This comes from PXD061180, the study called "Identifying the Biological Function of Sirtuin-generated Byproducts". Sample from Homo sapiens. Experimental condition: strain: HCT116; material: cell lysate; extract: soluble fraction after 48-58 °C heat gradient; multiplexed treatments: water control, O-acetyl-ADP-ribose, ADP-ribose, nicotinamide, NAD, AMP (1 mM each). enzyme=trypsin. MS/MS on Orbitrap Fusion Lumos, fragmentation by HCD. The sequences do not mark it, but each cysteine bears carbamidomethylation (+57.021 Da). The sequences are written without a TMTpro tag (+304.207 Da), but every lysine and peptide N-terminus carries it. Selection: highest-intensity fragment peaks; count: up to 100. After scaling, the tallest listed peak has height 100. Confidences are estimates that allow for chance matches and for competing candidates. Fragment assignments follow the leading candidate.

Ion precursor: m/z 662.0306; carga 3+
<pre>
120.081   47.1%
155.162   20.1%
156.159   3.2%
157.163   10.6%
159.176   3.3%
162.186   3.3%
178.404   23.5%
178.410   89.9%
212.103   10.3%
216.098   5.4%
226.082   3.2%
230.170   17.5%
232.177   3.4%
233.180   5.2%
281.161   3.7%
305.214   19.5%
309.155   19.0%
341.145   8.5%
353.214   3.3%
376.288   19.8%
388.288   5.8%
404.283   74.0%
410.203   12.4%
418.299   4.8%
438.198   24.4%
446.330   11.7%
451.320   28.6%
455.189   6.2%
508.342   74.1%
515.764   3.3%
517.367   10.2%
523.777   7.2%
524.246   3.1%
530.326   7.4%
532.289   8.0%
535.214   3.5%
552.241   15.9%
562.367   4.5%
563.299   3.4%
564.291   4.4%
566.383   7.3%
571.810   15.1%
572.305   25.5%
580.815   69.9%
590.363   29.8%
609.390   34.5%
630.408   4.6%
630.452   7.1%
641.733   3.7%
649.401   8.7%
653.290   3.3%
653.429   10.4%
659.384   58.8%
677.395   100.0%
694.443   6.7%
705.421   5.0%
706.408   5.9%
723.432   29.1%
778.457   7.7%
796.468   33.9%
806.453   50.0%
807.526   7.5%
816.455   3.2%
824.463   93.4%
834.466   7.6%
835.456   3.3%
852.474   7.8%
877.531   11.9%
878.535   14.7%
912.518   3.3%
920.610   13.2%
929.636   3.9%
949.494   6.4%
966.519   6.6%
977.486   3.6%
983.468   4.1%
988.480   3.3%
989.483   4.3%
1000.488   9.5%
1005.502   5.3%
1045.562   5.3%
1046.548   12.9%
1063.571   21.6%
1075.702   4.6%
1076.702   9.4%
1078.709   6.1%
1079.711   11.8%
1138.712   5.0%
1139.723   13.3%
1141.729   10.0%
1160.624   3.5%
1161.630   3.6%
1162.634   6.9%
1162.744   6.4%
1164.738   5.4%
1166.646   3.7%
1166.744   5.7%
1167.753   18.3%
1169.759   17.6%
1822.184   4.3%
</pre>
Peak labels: 120.081 Imm-F | 212.103 int. PN | 216.098 int. NT | 305.214 intact tag | 309.155 int. PPN | 341.145 int. PNE | 353.214 y4-H2O^2+ | 376.288 a1 | 404.283 b1 | 438.198 int. PPNE | 451.320 y1 | 455.189 int. PNEN | 508.342 y2 | 523.777 y7-NH3^2+ | 532.289 y7^2+ | 552.241 int. PPNEN | 562.367 a2 | 571.810 y8-H2O^2+ | 572.305 y8-NH3^2+ | 580.815 y8^2+ | 590.363 b2 | 609.390 y3 | 649.401 a3 | 653.290 int. PPNENT | 659.384 b3-H2O | 677.395 b3 | 705.421 y4-H2O | 706.408 y4-NH3 | 723.432 y4 | 796.468 a4 | 806.453 b4-H2O | 824.463 b4 | 834.466 y5-H2O | 835.456 y5-NH3 | 852.474 y5 | 949.494 y6-NH3 | 966.519 y6 | 1045.562 y7-H2O | 1046.548 y7-NH3 | 1063.571 y7 | 1160.624 y8 | 1161.630 y8 iso1
Assignment: VWSFPPNENTGK [0.99]
Modifications: only the fixed ones; Elemental formula: C79[13C]14H140N18[15N]4O25; Mass error: -0.6 ppm; Explained intensity: 66%; Cleavages seen: 11 of 11; Species: Homo sapiens; Measured neutral mass: 1983.070 Da; Order not shown by the fragments: none